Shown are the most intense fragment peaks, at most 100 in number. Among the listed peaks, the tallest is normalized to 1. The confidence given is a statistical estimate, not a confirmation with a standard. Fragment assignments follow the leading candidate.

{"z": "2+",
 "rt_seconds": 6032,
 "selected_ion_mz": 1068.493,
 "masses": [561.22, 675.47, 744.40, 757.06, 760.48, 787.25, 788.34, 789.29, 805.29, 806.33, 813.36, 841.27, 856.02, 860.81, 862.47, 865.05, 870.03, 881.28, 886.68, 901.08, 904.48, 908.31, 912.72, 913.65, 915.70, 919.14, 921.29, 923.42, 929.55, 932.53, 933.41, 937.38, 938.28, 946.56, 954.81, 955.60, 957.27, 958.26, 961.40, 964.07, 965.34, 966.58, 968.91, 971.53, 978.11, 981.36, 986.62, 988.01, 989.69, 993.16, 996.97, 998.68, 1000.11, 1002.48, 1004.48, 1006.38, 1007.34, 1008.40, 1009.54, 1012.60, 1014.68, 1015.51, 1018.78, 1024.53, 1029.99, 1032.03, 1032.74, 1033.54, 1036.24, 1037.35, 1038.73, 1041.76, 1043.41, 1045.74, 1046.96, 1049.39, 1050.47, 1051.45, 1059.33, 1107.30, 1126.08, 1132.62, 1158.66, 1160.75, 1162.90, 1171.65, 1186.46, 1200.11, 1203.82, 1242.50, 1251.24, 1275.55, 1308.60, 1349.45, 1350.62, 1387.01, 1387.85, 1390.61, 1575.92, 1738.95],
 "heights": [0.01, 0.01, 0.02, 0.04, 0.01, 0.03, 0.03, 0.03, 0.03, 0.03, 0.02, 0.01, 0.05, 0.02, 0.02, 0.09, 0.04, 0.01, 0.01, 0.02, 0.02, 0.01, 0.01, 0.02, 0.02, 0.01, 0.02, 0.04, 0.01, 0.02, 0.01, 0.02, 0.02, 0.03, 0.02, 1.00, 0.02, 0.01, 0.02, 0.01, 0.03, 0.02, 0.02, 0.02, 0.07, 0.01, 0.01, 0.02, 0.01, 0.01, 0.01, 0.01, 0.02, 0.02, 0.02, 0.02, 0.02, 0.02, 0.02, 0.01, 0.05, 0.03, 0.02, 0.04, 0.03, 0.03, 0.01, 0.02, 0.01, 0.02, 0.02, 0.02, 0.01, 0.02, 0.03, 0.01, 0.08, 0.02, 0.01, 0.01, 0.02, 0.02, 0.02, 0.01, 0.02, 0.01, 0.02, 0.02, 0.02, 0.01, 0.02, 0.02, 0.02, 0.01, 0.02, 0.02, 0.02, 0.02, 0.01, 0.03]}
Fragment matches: 1308.60: y11, 955.60: y16^2, 1738.95: b15
Matches:
  ILPPFLFHYM(ox)DGGAYSEY: almost certain, 99%
Mods: oxidation on M10; Molecular formula: C103H138N20O28S; Monoisotopic mass: 2134.9710 Da; Backbone bonds with an ion: 3 of 17; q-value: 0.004; Taxon: Escherichia coli; Specificity: one end was not made by the enzyme; Order not fixed by the main ion series: P3-F7, H8-Y15, S16-Y18

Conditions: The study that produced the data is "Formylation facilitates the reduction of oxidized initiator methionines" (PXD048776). Sample source (organism): Escherichia coli. Experimental condition: method: C18 nanoLC, Orbitrap Fusion Lumos, positive mode, DDA CID. The protein sample was treated with trypsin for digestion. Fragmentation by CID. Fragment masses are of low resolution, good to about 0.5 m/z.